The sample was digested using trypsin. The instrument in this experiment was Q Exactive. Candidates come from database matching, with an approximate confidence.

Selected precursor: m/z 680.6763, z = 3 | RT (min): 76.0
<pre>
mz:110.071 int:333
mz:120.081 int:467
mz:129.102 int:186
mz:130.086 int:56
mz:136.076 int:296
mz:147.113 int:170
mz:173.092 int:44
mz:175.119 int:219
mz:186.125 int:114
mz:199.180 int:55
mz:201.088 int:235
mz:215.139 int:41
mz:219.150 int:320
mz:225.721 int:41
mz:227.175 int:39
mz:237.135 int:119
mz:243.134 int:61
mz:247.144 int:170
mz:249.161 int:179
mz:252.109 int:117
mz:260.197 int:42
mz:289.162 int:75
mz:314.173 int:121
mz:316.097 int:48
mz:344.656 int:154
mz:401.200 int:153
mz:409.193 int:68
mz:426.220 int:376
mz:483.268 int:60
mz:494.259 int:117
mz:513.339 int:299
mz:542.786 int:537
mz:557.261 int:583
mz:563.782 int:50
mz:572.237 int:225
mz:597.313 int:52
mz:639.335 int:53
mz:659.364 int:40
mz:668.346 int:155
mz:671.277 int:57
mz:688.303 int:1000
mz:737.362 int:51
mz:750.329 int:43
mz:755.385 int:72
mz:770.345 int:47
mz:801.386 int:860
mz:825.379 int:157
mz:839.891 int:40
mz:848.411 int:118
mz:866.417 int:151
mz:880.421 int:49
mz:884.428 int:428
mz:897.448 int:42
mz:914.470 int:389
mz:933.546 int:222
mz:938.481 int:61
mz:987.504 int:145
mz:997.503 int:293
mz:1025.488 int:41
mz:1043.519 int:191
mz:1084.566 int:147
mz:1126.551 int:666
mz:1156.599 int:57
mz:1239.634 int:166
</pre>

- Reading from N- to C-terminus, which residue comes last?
  Arginine, i.e. R.

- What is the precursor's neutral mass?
  With 1.00728 as the proton mass, (m/z − 1.00728) × 3 = 2039.007 Da.

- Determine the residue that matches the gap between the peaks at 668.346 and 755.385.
  The distance between the peaks is 87.039, which fits the residue mass of serine (S), 87.032.

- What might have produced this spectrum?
  FVVHNASELEILMMHNR
Match probability: 0.99
Competing matches: none close

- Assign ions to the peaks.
  110.071 = immonium H, 120.081 = immonium F, 175.119 = y1, 199.180 = int(IL-CO), 215.139 = int(EL-CO), 219.150 = a2, 227.175 = int(IL), 237.135 = int(VH), 243.134 = int(EL), 247.144 = b2, 252.109 = int(HN), 289.162 = y2, 344.656 = y5^2, 401.200 = y6^2, 409.193 = y3-NH3, 426.220 = y3, 483.268 = b4, 557.261 = y4, 563.782 = b10^2, 597.313 = b5, 668.346 = b6, 671.277 = y5-NH3, 688.303 = y5, 737.362 = b7-H2O, 755.385 = b7, 801.386 = y6, 866.417 = b8-H2O, 884.428 = b8, 897.448 = y15^2, 914.470 = y7, 997.503 = b9, 1025.488 = y8-H2O, 1043.519 = y8, 1126.551 = b10, 1156.599 = y9, 1239.634 = b11

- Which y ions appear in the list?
  y1, y2, y3, y4, y5, y6, y7, y8, y9 and y15.

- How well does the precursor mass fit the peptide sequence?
  With a calculated m/z of 680.6766, the error comes to -0.5 ppm.